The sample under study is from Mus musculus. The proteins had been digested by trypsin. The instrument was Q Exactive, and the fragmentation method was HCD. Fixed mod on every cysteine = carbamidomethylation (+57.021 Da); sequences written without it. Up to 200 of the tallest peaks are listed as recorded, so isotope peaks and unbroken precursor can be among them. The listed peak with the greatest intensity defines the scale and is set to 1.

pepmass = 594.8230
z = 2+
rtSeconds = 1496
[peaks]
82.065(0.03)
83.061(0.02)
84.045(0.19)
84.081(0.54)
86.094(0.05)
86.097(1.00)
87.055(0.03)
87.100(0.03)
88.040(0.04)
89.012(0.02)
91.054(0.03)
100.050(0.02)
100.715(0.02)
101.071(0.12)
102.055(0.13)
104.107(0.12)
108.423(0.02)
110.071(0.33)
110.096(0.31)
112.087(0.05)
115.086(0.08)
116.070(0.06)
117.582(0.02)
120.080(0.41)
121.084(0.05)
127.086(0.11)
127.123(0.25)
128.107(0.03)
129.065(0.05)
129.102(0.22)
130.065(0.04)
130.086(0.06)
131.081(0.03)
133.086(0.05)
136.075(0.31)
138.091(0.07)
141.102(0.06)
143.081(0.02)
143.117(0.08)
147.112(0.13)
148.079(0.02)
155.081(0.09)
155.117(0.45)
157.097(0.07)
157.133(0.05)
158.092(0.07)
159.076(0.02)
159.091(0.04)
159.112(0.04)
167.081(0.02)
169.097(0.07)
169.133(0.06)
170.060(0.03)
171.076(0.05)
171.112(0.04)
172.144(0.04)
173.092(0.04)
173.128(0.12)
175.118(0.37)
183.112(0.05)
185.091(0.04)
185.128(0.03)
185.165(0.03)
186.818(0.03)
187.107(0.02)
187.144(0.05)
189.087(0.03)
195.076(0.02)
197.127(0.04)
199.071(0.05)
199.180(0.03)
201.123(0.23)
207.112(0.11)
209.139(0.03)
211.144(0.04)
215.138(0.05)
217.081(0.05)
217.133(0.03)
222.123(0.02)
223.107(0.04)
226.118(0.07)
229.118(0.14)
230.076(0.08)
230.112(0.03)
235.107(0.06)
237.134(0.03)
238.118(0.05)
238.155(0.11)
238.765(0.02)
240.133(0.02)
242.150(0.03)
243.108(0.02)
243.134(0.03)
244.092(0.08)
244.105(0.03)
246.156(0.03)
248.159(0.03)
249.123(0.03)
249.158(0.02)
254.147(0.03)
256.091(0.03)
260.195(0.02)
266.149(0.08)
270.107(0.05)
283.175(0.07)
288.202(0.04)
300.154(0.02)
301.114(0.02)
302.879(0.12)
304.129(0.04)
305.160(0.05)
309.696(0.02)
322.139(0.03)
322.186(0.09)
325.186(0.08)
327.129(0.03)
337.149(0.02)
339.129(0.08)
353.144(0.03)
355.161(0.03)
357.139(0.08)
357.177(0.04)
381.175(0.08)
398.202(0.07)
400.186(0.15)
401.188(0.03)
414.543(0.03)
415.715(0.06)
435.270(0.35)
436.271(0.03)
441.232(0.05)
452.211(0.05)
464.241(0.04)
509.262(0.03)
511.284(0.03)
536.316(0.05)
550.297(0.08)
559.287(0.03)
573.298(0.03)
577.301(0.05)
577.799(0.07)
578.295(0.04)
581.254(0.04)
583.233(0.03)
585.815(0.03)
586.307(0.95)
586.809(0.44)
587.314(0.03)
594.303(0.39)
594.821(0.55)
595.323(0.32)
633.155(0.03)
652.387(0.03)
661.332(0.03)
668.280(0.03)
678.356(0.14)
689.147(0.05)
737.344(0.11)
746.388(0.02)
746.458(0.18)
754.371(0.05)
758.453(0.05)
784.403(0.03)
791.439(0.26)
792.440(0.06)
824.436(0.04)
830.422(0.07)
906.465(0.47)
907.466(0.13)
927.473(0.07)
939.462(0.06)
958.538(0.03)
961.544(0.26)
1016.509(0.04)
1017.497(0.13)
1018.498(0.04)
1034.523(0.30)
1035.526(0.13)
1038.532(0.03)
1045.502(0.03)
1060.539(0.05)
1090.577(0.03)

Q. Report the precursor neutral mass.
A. Multiplying (m/z − 1.00728) by 2 gives a neutral mass of 1187.631 Da.

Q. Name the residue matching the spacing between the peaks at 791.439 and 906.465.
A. The peaks are 115.026 apart, matching aspartate (D) with residue mass 115.027.

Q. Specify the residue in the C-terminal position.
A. R, that is, arginine.

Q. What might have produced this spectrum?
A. (+26)-KQDLQDLFR
Reliability: 90%

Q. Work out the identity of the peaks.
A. 84.045 -> imm. Q-NH3, 84.081 -> imm. K-NH3, 86.097 -> imm. L/I, 87.100 -> imm. L/I 13C, 88.040 -> imm. D, 101.071 -> imm. Q, 112.087 -> imm. R-NH3, 120.080 -> imm. F, 121.084 -> imm. F 13C, 127.123 -> a1, 155.117 -> b1, 158.092 -> y1-NH3, 175.118 -> y1, 201.123 -> DL-CO internal, 229.118 -> DL internal, 242.150 -> LQ internal, 244.092 -> QD internal, 266.149 -> b2-NH3, 283.175 -> b2, 305.160 -> y2-NH3, 322.186 -> y2, 357.177 -> QDL internal, 381.175 -> b3-NH3, 398.202 -> b3, 435.270 -> y3, 436.271 -> y3 13C, 511.284 -> b4, 550.297 -> y4, 585.815 -> precursor-H2O++, 586.307 -> precursor-NH3++, 586.809 -> precursor-NH3++ 13C, 587.314 -> precursor-NH3++ 13C2, 594.821 -> precursor++, 595.323 -> precursor++ 13C, 661.332 -> y5-NH3, 678.356 -> y5, 737.344 -> b6-NH3, 754.371 -> b6, 791.439 -> y6, 792.440 -> y6 13C, 906.465 -> y7, 907.466 -> y7 13C, 1016.509 -> y8-H2O, 1017.497 -> y8-NH3, 1018.498 -> y8-NH3 13C, 1034.523 -> y8, 1035.526 -> y8 13C

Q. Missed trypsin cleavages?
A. The count is 1, after K1.